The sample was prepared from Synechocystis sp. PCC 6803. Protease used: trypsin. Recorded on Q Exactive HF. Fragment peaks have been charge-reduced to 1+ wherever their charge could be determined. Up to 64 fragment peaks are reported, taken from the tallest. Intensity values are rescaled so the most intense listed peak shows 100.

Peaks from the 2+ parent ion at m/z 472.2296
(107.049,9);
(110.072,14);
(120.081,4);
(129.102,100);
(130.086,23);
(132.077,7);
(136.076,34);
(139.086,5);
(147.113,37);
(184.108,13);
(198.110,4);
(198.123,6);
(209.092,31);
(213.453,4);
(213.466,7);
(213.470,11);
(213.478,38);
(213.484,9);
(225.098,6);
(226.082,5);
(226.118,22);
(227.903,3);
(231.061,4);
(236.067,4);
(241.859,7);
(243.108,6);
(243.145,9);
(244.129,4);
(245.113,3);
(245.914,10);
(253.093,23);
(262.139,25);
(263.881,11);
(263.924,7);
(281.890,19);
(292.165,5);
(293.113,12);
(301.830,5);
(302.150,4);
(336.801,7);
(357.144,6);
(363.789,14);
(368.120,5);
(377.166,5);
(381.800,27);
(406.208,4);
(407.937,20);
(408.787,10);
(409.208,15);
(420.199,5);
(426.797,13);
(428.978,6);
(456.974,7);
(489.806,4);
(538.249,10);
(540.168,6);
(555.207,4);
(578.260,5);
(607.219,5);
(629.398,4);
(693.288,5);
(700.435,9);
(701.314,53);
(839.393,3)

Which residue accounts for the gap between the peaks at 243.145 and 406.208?
The gap is 163.063, which matches tyrosine (Y), residue mass 163.063.

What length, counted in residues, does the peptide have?
Residue count: 7.

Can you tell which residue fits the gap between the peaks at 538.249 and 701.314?
The distance between the peaks is 163.065, which fits the residue mass of tyrosine (Y), 163.063.

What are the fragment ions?
- 129.102: y1-H2O
- 701.314: y5
- 147.113: y1
- 136.076: immonium Y
- 262.139: y2
- 130.086: y1-NH3
- 226.118: b2-NH3
- 409.208: y3
- 538.249: y4
- 243.145: b2
- 406.208: b3
- 244.129: y2-H2O
- 120.081: immonium F
- 555.207: YEFD internal
- 245.113: y2-NH3

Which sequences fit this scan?
NKYEFDK
Conf.: firm

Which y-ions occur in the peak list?
y1, y2, y3, y4 and y5.

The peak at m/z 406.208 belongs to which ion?
m/z 406.208 is labelled b3, which refers to the first 3 residues (NKY), charge 1+.